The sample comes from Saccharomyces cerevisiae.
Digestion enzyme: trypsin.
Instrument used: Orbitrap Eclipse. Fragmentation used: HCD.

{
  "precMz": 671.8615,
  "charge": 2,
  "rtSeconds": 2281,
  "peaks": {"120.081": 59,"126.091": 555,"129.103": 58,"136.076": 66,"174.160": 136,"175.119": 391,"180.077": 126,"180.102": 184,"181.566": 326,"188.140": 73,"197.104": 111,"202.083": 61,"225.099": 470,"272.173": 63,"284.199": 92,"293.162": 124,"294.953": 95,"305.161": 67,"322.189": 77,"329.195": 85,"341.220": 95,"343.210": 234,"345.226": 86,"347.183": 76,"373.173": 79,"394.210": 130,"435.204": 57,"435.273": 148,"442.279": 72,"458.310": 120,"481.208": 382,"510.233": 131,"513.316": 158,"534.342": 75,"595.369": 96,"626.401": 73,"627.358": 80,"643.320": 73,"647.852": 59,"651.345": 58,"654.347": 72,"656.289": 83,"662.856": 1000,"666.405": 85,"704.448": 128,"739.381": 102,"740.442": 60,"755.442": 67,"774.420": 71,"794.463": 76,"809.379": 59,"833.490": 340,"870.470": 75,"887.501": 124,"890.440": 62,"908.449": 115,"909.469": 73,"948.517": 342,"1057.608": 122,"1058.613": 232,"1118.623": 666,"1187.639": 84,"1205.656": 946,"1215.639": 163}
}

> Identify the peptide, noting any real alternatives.
HSK[Acetyl]DEK[Acetyl]VIFR
Chance of being right: 90%
Competing matches: n/a

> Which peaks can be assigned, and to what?
662.856 [parent-H2O²⁺], 1205.656 [y9], 1118.623 [y8], 126.091 [immonium K(ac)-NH3], 225.099 [b2], 175.119 [y1], 948.517 [y7], 833.490 [y6], 435.273 [y3], 510.233 [b4], 704.448 [y5], 908.449 [b7], 197.104 [a2], 1187.639 [y9-H2O], 373.173 [int(SK[Acetyl]D)], 322.189 [y2], 534.342 [y4], 305.161 [y2-NH3], 890.440 [b7-H2O], 120.081 [immonium F], 809.379 [b6]

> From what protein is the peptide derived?
AMP deaminase (AMD1, P15274), residues 384 to 393.

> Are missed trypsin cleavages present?
No missed sites.